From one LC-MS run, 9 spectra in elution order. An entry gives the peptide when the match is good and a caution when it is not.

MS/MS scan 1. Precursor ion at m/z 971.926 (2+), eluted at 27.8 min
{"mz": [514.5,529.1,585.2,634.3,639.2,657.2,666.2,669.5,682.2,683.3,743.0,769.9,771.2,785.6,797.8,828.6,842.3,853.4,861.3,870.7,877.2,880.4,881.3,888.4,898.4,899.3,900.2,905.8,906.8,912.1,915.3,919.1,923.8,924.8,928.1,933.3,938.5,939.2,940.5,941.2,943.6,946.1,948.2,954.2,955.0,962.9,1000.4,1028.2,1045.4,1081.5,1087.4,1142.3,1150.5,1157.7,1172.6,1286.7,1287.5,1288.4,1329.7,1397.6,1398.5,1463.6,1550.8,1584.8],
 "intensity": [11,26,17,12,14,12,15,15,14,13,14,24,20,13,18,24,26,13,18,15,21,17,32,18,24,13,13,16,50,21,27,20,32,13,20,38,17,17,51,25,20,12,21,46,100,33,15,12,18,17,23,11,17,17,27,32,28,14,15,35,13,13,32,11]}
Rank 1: NATELQNSGM[Oxidation]SEEELM[Oxidation]K
Confidence in the match: 90%
Formula: C76H127N21O34S2 | Calculated mass: 1941.8296 Da
Interpreted peaks:
| m/z | ion |
|---|---|
| 529.1 | b5 |
| 639.2 | b6-H2O |
| 657.2 | b6 |
| 771.2 | b7 |
| 881.3 | y7 |
| 898.4 | b9-NH3 |
| 899.3 | b9-NH3+i |
| 915.3 | b9 |
| 962.9 | prec-H2O(2+) |
| 1028.2 | y8 |
| 1045.4 | b10-NH3 |
| 1172.6 | y10 |
| 1286.7 | y11 |
| 1287.5 | y11+i |

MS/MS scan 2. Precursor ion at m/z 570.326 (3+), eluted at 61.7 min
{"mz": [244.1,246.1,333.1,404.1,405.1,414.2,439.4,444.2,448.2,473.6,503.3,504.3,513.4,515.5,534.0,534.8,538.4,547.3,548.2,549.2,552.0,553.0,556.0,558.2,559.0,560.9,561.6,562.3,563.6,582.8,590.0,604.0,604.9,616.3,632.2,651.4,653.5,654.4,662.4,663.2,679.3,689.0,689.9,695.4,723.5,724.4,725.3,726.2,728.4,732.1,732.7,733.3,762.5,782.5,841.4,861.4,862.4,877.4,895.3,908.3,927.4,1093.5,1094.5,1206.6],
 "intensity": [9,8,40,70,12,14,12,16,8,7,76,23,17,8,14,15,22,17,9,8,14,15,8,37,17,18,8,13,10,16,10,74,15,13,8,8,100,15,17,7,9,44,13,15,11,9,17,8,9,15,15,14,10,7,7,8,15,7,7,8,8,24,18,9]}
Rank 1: LPILNQPTSEIVASAR
Confidence in the match: 90%
Formula: C75H129N21O24 | Calculated mass: 1707.9519 Da
Interpreted peaks:
| m/z | ion |
|---|---|
| 246.1 | y2 |
| 333.1 | y3 |
| 404.1 | y4 |
| 405.1 | y4+i |
| 439.4 | b8(2+) |
| 473.6 | b9-H2O(2+) |
| 503.3 | y5 |
| 504.3 | y5+i |
| 538.4 | b10-H2O(2+) |
| 547.3 | b10(2+) |
| 604.0 | b11(2+) |
| 616.3 | y6 |
| 651.4 | a6 |
| 653.5 | b12(2+) |
| 662.4 | b6-NH3 |
| 663.2 | b6-NH3+i |
| 679.3 | b6 |
| 689.0 | b13(2+) |
| 723.5 | b14-H2O(2+) |
| 728.4 | y7-NH3 |
| 732.7 | b14(2+) |
| 877.4 | b8 |
| 1093.5 | b10 |
| 1094.5 | b10+i |
| 1206.6 | b11 |

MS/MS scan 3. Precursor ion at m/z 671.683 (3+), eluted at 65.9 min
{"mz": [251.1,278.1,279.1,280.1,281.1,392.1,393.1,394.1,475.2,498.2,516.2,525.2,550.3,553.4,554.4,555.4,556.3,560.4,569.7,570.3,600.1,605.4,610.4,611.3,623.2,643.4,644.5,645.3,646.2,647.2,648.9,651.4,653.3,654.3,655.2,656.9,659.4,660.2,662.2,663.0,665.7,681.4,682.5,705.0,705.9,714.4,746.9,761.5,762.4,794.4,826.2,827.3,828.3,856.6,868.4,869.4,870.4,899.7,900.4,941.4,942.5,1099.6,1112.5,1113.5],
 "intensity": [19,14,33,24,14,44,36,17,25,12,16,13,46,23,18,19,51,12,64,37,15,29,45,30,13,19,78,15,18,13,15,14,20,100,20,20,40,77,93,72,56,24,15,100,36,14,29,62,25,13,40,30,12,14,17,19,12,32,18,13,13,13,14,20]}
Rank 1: QSFELTSDLSILQM[Oxidation]TRK
Confidence in the match: 90%
Formula: C86H145N23O30S | Calculated mass: 2012.0248 Da
Interpreted peaks:
| m/z | ion |
|---|---|
| 475.2 | b4-NH3 |
| 553.4 | y9(2+) |
| 600.1 | y15(3+) |
| 605.4 | b5 |
| 654.3 | y11(2+) |
| 665.7 | prec-H2O(3+) |
| 705.0 | y12(2+) |
| 761.5 | y13(2+) |
| 826.2 | y14(2+) |
| 899.7 | y15(2+) |

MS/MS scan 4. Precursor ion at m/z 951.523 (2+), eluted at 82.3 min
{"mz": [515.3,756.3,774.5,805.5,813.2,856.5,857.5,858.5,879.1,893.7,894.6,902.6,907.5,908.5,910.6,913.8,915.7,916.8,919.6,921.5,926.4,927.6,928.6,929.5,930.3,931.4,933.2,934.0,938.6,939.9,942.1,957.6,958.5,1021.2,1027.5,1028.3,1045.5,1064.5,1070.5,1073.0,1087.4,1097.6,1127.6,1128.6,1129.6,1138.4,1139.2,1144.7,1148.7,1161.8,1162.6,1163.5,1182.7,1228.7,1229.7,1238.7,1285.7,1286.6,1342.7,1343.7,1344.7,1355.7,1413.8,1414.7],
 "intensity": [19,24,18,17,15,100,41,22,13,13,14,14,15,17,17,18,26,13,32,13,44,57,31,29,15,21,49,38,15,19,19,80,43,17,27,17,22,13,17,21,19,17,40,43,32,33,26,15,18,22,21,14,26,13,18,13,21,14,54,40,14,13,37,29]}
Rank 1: SVGMIAGGTGITPMLQVIR with an M+1 precursor
Confidence in the match: 90%
Formula: C82H145N23O24S2 | Calculated mass: 1900.0274 Da
Interpreted peaks:
| m/z | ion |
|---|---|
| 515.3 | y4 |
| 756.3 | b9-H2O |
| 774.5 | b9 |
| 856.5 | y7 |
| 857.5 | y7+i |
| 907.5 | y18(2+) |
| 926.4 | b11-H2O |
| 942.1 | prec-H2O(2+) |
| 957.6 | y8 |
| 958.5 | y8+i |
| 1027.5 | b12-H2O |
| 1028.3 | b12-H2O+i |
| 1045.5 | b12 |
| 1070.5 | y9 |
| 1127.6 | y10 |
| 1228.7 | y11 |
| 1285.7 | y12 |
| 1286.6 | y12+i |
| 1342.7 | y13 |
| 1343.7 | y13+i |
| 1413.8 | y14 |
| 1414.7 | y14+i |

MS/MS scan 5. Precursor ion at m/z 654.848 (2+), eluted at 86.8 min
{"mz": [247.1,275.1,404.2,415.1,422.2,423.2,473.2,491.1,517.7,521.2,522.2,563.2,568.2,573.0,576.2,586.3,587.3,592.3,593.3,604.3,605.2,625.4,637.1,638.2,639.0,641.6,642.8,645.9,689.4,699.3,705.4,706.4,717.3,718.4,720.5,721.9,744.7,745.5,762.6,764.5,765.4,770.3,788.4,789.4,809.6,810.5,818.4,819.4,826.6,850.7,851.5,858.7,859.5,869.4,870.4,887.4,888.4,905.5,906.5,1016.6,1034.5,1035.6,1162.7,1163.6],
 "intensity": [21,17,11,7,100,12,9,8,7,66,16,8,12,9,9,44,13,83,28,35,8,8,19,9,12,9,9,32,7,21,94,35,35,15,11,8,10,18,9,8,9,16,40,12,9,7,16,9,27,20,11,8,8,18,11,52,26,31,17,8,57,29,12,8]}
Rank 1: [Gln->pyro-Glu]-QQHNTLLSEKK
Confidence in the match: 98%
Formula: C56H93N17O19 | Calculated mass: 1307.6834 Da
Interpreted peaks:
| m/z | ion |
|---|---|
| 275.1 | y2 |
| 404.2 | y3 |
| 473.2 | b4-H2O |
| 517.7 | b9(2+) |
| 592.3 | b5 |
| 593.3 | b5+i |
| 604.3 | y5 |
| 605.2 | y5+i |
| 645.9 | prec-H2O(2+) |
| 705.4 | b6 |
| 706.4 | b6+i |
| 717.3 | y6 |
| 718.4 | y6+i |
| 818.4 | b7 or y7 |
| 887.4 | b8-H2O |
| 888.4 | b8-H2O+i |
| 905.5 | b8 |
| 906.5 | b8+i |
| 1016.6 | b9-H2O |
| 1034.5 | b9 |
| 1035.6 | b9+i |
| 1162.7 | b10 |
| 1163.6 | b10+i |

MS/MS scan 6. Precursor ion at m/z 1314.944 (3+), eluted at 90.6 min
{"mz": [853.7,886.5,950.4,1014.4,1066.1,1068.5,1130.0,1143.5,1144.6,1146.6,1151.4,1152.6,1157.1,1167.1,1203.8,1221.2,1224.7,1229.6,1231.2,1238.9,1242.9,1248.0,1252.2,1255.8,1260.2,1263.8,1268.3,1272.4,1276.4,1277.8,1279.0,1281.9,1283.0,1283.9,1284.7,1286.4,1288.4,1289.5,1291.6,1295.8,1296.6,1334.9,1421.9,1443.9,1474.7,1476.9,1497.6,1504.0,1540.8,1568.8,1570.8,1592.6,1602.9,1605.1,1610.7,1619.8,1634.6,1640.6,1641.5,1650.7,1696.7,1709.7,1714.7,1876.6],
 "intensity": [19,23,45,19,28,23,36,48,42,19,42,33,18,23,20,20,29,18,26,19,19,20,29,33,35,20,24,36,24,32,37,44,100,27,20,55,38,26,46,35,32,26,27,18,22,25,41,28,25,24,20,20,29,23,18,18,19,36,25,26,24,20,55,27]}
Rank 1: EISSVFPDQFIHLGGDEVEFQC[Carbamidomethyl]WASNPNIQGFM[Oxidation]K
Confidence in the match: 90%
Formula: C177H256N44O55S2 | Calculated mass: 3941.8029 Da
Interpreted peaks:
| m/z | ion |
|---|---|
| 950.4 | y8 |
| 1143.5 | y29(3+) |
| 1151.4 | y10 |
| 1152.6 | y10+i |
| 1268.3 | b22(2+) |
| 1272.4 | y22(2+) |
| 1497.6 | b26(2+) |
| 1568.8 | y13 |
| 1570.8 | b14 |
| 1592.6 | y27(2+) |
| 1602.9 | b28(2+) |
| 1610.7 | b15-NH3 |
| 1640.6 | y28(2+) |
| 1696.7 | y14 |

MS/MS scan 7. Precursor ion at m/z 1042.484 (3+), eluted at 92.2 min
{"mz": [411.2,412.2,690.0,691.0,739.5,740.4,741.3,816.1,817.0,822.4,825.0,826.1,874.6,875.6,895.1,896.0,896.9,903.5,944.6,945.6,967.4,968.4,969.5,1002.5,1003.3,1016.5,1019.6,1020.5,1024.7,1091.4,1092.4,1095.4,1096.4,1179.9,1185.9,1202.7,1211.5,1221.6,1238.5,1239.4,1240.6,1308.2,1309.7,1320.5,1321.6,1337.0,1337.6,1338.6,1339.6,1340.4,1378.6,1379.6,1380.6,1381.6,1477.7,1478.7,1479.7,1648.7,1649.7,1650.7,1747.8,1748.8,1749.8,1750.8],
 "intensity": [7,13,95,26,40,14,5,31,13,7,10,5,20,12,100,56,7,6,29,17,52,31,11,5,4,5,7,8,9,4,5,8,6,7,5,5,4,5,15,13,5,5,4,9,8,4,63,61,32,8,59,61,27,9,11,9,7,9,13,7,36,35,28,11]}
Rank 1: NWAWAEDM[Oxidation]AFVPTIVPWQPEYQM[Oxidation]QR
Confidence in the match: 90%
Formula: C144H201N35O40S2 | Calculated mass: 3124.4211 Da
Interpreted peaks:
| m/z | ion |
|---|---|
| 690.0 | y10(2+) |
| 739.5 | y11(2+) |
| 816.1 | b14-H2O(2+) |
| 825.0 | b14(2+) |
| 874.6 | b15(2+) |
| 895.1 | y14(2+) |
| 944.6 | y15(2+) |
| 967.4 | y7 |
| 968.4 | y7+i |
| 1002.5 | b8-H2O |
| 1020.5 | b8 |
| 1091.4 | b9 |
| 1095.4 | y8 |
| 1096.4 | y8+i |
| 1221.6 | b10-NH3 |
| 1238.5 | b10 |
| 1239.4 | b10+i |
| 1320.5 | b11-NH3 |
| 1321.6 | b11-NH3+i |
| 1337.6 | b11 |
| 1338.6 | b11+i |
| 1378.6 | y10 |
| 1379.6 | y10+i |
| 1477.7 | y11 |
| 1478.7 | y11+i |
| 1648.7 | b14 |
| 1747.8 | b15 |
| 1748.8 | b15+i |

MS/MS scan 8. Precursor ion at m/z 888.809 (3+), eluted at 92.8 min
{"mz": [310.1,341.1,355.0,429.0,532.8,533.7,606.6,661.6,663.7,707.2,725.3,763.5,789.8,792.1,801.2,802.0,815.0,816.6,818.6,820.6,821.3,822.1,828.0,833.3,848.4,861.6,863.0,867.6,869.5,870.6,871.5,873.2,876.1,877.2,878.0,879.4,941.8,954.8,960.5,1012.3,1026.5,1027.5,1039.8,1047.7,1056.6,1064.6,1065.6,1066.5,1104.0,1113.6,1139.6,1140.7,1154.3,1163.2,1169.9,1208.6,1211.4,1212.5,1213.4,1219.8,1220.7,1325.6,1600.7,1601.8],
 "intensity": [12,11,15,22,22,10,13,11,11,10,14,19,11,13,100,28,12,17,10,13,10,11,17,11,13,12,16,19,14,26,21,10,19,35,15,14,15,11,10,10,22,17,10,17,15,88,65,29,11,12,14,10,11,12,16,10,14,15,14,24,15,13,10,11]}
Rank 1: ILLTLDDIELSLNM[Oxidation]PELNTTVYK
Confidence in the match: 90%
Formula: C119H198N26O40S | Calculated mass: 2663.3979 Da
Interpreted peaks:
| m/z | ion |
|---|---|
| 310.1 | y2 |
| 532.8 | y9(2+) |
| 663.7 | y11(2+) |
| 725.3 | y6 |
| 763.5 | y13(2+) |
| 792.1 | b14-H2O(2+) |
| 801.2 | b14(2+) |
| 1026.5 | b9 |
| 1027.5 | b9+i |
| 1064.6 | y9 |
| 1065.6 | y9+i |
| 1139.6 | b10 |
| 1140.7 | b10+i |
| 1163.2 | y20(2+) |
| 1211.4 | y10 |
| 1219.8 | y21(2+) |
| 1325.6 | y11 |
| 1600.7 | b14 |
| 1601.8 | b14+i |

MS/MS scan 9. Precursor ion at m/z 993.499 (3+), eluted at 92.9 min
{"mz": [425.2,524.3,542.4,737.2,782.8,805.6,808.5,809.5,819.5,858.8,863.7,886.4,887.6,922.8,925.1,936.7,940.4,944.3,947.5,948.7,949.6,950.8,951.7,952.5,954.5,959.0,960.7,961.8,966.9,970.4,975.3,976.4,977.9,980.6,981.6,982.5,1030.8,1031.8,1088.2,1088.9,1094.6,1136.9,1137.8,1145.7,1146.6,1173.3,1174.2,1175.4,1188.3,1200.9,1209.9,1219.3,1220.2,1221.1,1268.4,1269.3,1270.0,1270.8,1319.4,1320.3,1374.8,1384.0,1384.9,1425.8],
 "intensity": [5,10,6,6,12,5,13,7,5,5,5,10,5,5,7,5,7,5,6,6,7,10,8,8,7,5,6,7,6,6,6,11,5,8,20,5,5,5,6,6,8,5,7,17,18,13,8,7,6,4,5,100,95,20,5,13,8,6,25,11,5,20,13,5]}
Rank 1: VLETVFDDVIMVDVLDSGDSAHLTLM[Oxidation]K
Confidence in the match: 80%
Alternatives: VLETVFDDVIM[Oxidation]VDVLDSGDSAHLTLMK (prob. 10%)
Interpreted peaks (top candidate):
| m/z | ion |
|---|---|
| 425.2 | b4-H2O |
| 524.3 | b5-H2O |
| 542.4 | b5 |
| 1030.8 | y19(2+) |
| 1088.2 | y20(2+) |
| 1145.7 | y21(2+) |
| 1219.3 | y22(2+) |
| 1319.4 | y24(2+) |
| 1384.0 | y25(2+) |

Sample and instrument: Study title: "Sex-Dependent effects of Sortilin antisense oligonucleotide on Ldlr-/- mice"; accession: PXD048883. The sample analysed here came from Mus musculus. Recorded for this sample: material: aortic arch; genotype: Ldlr knockout; medium: high-fat diet; time: 15 weeks of treatment; treatment: control antisense oligonucleotide (ASO-CT). Cleaved with trypsin. MS instrument: Orbitrap Fusion Lumos | fragmentation: CID. MS2 resolution: low (0.5 m/z tolerance).